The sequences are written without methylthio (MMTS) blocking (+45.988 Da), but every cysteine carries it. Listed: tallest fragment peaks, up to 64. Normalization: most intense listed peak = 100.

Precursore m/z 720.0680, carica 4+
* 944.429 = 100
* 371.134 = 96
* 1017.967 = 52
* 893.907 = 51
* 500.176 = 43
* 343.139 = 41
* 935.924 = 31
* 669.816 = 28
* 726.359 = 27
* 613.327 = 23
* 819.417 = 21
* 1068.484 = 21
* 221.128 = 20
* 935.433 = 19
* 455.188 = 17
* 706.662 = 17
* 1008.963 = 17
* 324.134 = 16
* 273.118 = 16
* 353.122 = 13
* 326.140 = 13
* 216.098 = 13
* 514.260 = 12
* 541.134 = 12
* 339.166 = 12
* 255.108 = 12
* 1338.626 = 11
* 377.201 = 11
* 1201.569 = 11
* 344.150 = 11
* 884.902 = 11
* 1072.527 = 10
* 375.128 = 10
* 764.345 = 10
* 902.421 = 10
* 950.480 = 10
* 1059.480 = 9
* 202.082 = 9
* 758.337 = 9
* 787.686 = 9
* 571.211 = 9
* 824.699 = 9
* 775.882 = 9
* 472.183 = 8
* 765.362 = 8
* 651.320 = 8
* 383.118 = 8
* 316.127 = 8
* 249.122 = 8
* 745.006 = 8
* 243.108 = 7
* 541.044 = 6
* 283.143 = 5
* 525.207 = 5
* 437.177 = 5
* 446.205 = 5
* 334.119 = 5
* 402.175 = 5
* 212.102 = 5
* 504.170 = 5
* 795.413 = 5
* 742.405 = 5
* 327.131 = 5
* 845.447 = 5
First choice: unknown
Neutral mass: 2876.243 Da

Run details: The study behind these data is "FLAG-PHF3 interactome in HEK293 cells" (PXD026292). The specimen is from Homo sapiens. The sample: strain: HEK293T; material: cells (anti-FLAG immunoprecipitate); time: 48 h after transfection; extract: glycine eluate, trypsin digest. Enzyme used for proteolysis: trypsin. The spectra come from Q Exactive, and fragmentation was by HCD.